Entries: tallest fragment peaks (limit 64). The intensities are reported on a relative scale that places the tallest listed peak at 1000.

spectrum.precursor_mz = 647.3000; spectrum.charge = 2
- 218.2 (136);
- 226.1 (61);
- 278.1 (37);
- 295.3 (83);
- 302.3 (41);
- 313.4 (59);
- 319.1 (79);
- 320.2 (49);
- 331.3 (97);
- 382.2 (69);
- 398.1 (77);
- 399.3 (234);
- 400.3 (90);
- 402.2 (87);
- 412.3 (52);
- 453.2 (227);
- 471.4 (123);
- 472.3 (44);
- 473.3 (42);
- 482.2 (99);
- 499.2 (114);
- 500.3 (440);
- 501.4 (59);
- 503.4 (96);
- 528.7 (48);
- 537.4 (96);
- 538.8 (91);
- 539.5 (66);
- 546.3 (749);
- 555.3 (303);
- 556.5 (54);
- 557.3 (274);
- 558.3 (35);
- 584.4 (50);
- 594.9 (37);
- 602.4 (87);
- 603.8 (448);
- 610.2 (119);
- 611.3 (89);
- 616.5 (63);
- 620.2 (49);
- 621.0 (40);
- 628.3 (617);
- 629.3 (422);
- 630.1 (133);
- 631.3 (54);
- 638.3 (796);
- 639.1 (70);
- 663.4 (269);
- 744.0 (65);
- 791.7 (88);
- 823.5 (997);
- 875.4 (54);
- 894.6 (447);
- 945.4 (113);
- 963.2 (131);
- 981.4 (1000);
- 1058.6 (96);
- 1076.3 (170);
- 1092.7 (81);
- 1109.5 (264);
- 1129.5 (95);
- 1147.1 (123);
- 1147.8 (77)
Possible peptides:
1. SPQSAC(cam)C(cam)TALAK 99%
Modified residues: carbamidomethylation on C6 and carbamidomethylation on C7 | Chemical formula: C51H88N16O19S2 | Calculated monoisotopic mass: 1292.5853 Da | Intensity explained: 54% | Bonds covered: 10 of 11 | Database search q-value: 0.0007 | Peptide ends: one end was not made by the enzyme
Ions assigned:
- 218.2 (136) (y2);
- 226.1 (61) (?);
- 278.1 (37) (?);
- 295.3 (83) (b3-H2O);
- 302.3 (41) (?);
- 313.4 (59) (?);
- 319.1 (79) (?);
- 320.2 (49) (?);
- 331.3 (97) (y3);
- 382.2 (69) (b4-H2O);
- 398.1 (77) (?);
- 399.3 (234) (?);
- 400.3 (90) (?);
- 402.2 (87) (y4);
- 412.3 (52) (y7^2);
- 453.2 (227) (b5-H2O);
- 471.4 (123) (b5);
- 472.3 (44) (b5 iso1);
- 473.3 (42) (?);
- 482.2 (99) (?);
- 499.2 (114) (?);
- 500.3 (440) (?);
- 501.4 (59) (?);
- 503.4 (96) (y5);
- 528.7 (48) (?);
- 537.4 (96) (?);
- 538.8 (91) (?);
- 539.5 (66) (?);
- 546.3 (749) (?);
- 555.3 (303) (y10^2);
- 556.5 (54) (?);
- 557.3 (274) (?);
- 558.3 (35) (?);
- 584.4 (50) (?);
- 594.9 (37) (?);
- 602.4 (87) (?);
- 603.8 (448) (y11^2);
- 610.2 (119) (?);
- 611.3 (89) (?);
- 616.5 (63) (?);
- 620.2 (49) (?);
- 621.0 (40) (?);
- 628.3 (617) (?);
- 629.3 (422) (?);
- 630.1 (133) (?);
- 631.3 (54) (?);
- 638.3 (796) (precursor-H2O^2);
- 639.1 (70) (?);
- 663.4 (269) (y6);
- 744.0 (65) (?);
- 791.7 (88) (?);
- 823.5 (997) (y7);
- 875.4 (54) (b8-NH3);
- 894.6 (447) (y8);
- 945.4 (113) (b9-H2O);
- 963.2 (131) (b9);
- 981.4 (1000) (y9);
- 1058.6 (96) (?);
- 1076.3 (170) (b10);
- 1092.7 (81) (?);
- 1109.5 (264) (y10);
- 1129.5 (95) (b11-H2O);
- 1147.1 (123) (?);
- 1147.8 (77) (?)

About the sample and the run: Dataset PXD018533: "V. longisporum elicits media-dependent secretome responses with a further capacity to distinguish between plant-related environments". Species of origin: Verticillium longisporum. Recorded for this sample: strain: Vl43; material: culture supernatant (exoproteome); medium: simulated xylem medium; time: 4 days in test medium after 4 days pre-culture. Protein cleavage by trypsin. Note that the data were acquired on LTQ Orbitrap Velos with CID fragmentation. Fragments were measured at unit resolution, so match them within 0.5 m/z.